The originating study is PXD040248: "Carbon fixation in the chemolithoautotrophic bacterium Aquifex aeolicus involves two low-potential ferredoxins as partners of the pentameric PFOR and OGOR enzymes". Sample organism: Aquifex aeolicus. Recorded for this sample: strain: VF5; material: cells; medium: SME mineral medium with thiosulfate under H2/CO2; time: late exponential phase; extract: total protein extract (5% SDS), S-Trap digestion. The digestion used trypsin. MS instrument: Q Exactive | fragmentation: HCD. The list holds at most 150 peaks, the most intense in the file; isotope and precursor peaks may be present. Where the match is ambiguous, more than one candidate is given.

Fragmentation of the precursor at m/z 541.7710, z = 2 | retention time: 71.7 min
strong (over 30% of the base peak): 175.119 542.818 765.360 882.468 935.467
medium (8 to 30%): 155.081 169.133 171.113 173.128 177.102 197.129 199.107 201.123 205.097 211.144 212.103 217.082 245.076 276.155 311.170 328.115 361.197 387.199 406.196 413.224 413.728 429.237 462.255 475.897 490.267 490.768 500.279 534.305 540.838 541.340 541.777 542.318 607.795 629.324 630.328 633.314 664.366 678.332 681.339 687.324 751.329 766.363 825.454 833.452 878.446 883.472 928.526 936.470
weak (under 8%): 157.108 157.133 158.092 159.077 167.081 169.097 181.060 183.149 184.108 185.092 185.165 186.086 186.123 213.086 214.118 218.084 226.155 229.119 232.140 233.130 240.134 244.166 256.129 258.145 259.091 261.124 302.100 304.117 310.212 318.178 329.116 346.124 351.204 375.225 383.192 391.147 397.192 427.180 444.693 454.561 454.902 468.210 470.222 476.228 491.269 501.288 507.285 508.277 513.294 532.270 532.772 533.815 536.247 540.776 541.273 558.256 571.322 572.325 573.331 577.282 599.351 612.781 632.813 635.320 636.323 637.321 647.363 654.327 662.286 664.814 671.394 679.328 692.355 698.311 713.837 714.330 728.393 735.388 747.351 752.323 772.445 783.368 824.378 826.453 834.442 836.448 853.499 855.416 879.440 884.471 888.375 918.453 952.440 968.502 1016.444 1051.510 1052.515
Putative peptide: FGISTDSVEK
Conf.: 0.99
Competing matches: none
Error: -1.6 ppm
Bond coverage: 8 of 9
Source protein: thioredoxin-dependent peroxiredoxin (bcp, O66763)
Species: Aquifex aeolicus
Neutral mass: 1081.527 Da
Peptide ends: one end was not made by the enzyme
Order not fixed by the main ion series: E9-K10
Fragment assignments:
a2+	177.10
b2+	205.10
y2-H2O+	258.15
y2+	276.16
b3+	318.18
y3+	375.23
b4-H2O+	387.20
int(STDS)	391.15
y4+	462.26
y5+	577.28
y6+	678.33
y7-H2O+	747.35
y7+	765.36
y7+ 13C	766.36
y8+	878.45
y9+	935.47
y9+ 13C	936.47